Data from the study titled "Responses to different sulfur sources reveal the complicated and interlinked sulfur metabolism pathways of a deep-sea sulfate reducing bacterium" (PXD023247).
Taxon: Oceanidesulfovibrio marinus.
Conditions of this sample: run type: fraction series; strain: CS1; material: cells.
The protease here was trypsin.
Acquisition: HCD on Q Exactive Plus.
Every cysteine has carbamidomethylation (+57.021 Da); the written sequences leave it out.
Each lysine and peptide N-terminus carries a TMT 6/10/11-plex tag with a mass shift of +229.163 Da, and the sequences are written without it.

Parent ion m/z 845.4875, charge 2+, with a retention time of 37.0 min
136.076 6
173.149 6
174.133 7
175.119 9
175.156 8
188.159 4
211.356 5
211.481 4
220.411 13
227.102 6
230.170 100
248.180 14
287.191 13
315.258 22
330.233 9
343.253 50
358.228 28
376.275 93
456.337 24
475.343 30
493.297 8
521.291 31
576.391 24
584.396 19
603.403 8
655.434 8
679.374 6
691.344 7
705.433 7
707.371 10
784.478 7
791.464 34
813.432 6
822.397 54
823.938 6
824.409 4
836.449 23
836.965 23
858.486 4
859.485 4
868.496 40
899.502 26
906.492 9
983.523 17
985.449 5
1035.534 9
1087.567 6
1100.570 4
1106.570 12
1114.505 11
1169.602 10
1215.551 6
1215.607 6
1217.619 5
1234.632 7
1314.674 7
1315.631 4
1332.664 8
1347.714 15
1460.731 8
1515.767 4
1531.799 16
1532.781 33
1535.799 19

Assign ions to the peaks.
  230.170 whole tag
  376.275 y1
  343.253 b1
  791.464 y5
  475.343 y2
  899.502 b6
  456.337 b2
  836.965 p-NH3++
  315.258 a1
  584.396 b3
  1347.714 y10
  1106.570 y8
  1035.534 y7
  906.492 y6
  603.403 y3
  655.434 b4
  784.478 b5
  1234.632 y9
  1087.567 b8

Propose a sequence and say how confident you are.
ILQAEDGMQVK
How sure: 0.99

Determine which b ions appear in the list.
b1, b2, b3, b4, b5, b6 and b8.

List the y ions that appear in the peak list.
y1, y2, y3, y5, y6, y7, y8, y9 and y10.